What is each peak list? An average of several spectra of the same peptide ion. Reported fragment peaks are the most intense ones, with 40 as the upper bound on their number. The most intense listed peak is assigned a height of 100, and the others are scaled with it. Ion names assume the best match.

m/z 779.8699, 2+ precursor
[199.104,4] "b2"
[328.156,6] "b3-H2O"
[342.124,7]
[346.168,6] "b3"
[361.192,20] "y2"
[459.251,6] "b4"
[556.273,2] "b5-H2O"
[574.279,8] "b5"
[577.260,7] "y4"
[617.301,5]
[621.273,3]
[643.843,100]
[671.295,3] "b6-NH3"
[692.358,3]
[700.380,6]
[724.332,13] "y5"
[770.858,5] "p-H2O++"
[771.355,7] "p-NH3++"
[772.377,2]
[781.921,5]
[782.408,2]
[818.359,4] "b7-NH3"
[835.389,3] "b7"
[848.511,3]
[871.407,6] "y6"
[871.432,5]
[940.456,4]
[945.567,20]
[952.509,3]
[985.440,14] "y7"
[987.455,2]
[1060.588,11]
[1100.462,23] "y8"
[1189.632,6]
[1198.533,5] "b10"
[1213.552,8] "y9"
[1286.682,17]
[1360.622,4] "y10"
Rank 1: PTFIDNFFTDWR
Match confidence: very strong
Elemental formula: C75H99N17O20; Backbone bonds with an ion: 8 of 11; Stretches of unproven order: P1-T2, T9-D10, W11-R12

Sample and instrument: Sampled organism(s): Zea mays. Fragmentation | CID.